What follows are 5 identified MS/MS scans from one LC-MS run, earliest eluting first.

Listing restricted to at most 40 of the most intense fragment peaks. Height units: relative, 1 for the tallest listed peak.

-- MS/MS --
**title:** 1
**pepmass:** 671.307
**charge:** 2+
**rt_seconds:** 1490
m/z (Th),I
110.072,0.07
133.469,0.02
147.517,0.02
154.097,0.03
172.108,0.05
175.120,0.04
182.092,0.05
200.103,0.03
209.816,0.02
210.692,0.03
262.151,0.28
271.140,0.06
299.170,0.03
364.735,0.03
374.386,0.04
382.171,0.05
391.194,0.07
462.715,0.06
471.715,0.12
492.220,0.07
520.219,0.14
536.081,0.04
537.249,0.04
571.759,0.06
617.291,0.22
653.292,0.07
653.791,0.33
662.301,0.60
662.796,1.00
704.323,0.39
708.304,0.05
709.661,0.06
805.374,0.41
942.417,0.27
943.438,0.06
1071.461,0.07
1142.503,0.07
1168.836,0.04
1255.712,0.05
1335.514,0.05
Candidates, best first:
1) QAAEHTSPEESR - very high, 99%
Intensity explained: 81%
Protein's organism: Homo sapiens
Order not fixed by the main ion series: Q1-A2, P8-E9
Fragment assignments: y1+ (175.120), y2+ (262.151), y3+ (391.194), y5+ (617.291), y6+ (704.323), y7+ (805.374), y8+ (942.417), y8++ (471.715), y9+ (1071.461), y10+ (1142.503), y10++ (571.759), b2+ (200.103), b3+ (271.140), b5+ (537.249), y8-H2O++ (462.715), b2-H2O+ (182.092), b4-H2O+ (382.171), b5-NH3+ (520.219), b7-NH3+ (708.304), a2+ (172.108), prec-H2O++ (662.301), prec-NH3++ (662.796), imm(H) (110.072)

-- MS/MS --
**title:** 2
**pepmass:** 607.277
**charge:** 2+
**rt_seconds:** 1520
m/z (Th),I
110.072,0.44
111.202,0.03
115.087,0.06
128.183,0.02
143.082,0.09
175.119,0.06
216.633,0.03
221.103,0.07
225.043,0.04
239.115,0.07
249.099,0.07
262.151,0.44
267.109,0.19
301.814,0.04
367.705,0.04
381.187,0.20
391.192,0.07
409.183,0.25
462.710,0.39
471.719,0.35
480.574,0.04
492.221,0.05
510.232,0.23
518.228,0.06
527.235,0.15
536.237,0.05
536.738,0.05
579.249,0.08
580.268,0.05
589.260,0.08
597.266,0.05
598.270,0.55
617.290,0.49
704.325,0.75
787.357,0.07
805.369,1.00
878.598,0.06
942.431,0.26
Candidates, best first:
1) AAEHTSPEESR - very high, 99%
Intensity explained: 93%
Protein's organism: Homo sapiens
Order not fixed by the main ion series: P7-E8
Fragment assignments: y1+ (175.119), y2+ (262.151), y3+ (391.192), y5+ (617.290), y6+ (704.325), y7+ (805.369), y8+ (942.431), y8++ (471.719), y9++ (536.237), b2+ (143.082), b4+ (409.183), b5+ (510.232), b6+ (597.266), y7-H2O+ (787.357), y8-H2O++ (462.710), y9-H2O++ (527.235), b5-H2O+ (492.221), b6-H2O+ (579.249), a2+ (115.087), a4+ (381.187), prec-H2O++ (598.270), int. HT-H2O (221.103), int. HT (239.115), int. EH-H2O (249.099), int. EH (267.109), imm(H) (110.072), y9++ iso1 (536.738)

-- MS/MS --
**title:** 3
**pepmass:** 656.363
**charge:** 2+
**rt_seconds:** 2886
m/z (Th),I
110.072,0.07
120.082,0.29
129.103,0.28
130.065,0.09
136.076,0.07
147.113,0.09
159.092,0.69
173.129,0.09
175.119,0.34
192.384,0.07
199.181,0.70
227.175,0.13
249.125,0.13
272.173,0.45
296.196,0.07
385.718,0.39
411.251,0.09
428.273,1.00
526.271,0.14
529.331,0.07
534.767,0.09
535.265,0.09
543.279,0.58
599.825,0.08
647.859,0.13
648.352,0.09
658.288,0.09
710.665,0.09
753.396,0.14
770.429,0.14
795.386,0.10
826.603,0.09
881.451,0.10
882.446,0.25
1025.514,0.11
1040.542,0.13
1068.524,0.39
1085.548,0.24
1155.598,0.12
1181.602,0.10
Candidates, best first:
1) LIWENLDRPR - very high, 99%
Intensity explained: 72%
Protein's organism: Homo sapiens
Order not fixed by the main ion series: W3-E4, N5-D7
Fragment assignments: y1+ (175.119), y2+ (272.173), y3+ (428.273), y6+ (770.429), y6++ (385.718), y8+ (1085.548), y8++ (543.279), y9++ (599.825), b2+ (227.175), y3-NH3+ (411.251), y4-NH3+ (526.271), y6-NH3+ (753.396), y7-NH3+ (882.446), y8-NH3+ (1068.524), y8-NH3++ (534.767), y9-NH3+ (1181.602), a2+ (199.181), imm(W) (159.092), y8-NH3++ iso1 (535.265)

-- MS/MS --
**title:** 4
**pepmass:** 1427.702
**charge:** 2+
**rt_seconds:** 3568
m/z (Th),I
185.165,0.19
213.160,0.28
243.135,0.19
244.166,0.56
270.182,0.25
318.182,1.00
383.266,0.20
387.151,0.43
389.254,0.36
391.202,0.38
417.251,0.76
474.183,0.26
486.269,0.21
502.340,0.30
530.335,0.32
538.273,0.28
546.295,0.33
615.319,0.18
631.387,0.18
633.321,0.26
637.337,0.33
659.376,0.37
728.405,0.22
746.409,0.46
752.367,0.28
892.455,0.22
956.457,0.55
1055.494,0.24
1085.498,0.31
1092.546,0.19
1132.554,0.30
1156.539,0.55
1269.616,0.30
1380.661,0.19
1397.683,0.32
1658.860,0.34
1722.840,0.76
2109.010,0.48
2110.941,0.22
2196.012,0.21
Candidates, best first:
1) FGIVLESPSSDPEVQLAEGFDVFM[+15.9949]PK - very high, 99%
Intensity explained: 85%
Protein's organism: Homo sapiens
Order not fixed by the main ion series: F1-I3, P8-D11, P12-V14, G19-F20, P25-K26
Fragment assignments: y2+ (244.166), y3+ (391.202), y4+ (538.273), y5+ (637.337), y6+ (752.367), y8+ (956.457), y9+ (1085.498), y10+ (1156.539), y11+ (1269.616), y12+ (1397.683), y15+ (1722.840), y19+ (2109.010), y20+ (2196.012), b3+ (318.182), b4+ (417.251), b5+ (530.335), b6+ (659.376), b7+ (746.409), b11+ (1132.554), y8-CH4SO+ (892.455), y10-CH4SO+ (1092.546), y12-NH3+ (1380.661), b7-H2O+ (728.405), a4+ (389.254), a5+ (502.340), a6+ (631.387), int. IV-CO (185.165), int. IV (213.160), int. LE (243.135), int. GIV (270.182), int. GIVL (383.266), int. PSSD (387.151)

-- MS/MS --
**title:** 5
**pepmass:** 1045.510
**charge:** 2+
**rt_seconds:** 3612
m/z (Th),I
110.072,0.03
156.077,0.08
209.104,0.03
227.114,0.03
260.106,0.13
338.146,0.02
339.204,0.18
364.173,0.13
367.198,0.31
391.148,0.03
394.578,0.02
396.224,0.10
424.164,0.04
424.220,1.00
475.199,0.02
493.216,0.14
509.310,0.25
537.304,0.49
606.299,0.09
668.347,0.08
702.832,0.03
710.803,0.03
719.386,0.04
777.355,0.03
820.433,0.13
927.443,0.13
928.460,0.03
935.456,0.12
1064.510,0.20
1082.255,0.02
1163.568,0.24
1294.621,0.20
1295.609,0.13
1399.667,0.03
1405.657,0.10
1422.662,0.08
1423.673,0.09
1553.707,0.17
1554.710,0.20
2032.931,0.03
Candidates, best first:
1) [-17.0265]-QAALGIMQMVEDTLIEHAH - very high, 99%
Intensity explained: 93%
Protein's organism: Homo sapiens
Order not fixed by the main ion series: Q1-L4
Fragment assignments: y1+ (156.077), y2+ (227.114), y3+ (364.173), y4+ (493.216), y5+ (606.299), y6+ (719.386), y7+ (820.433), y8+ (935.456), y9+ (1064.510), y10+ (1163.568), y11+ (1294.621), y12+ (1422.662), y13+ (1553.707), y13++ (777.355), b4+ (367.198), b5+ (424.220), b6+ (537.304), b7+ (668.347), b9+ (927.443), y2-H2O+ (209.104), y12-NH3+ (1405.657), y12-H2O++ (702.832), a4+ (339.204), a5+ (396.224), a6+ (509.310), int. MQ (260.106), int. EHA (338.146), int. MQM (391.148), imm(H) (110.072), y12+ iso1 (1423.673), y13+ iso1 (1554.710)

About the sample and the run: Sample: Homo sapiens. Spectra were acquired by HCD fragmentation.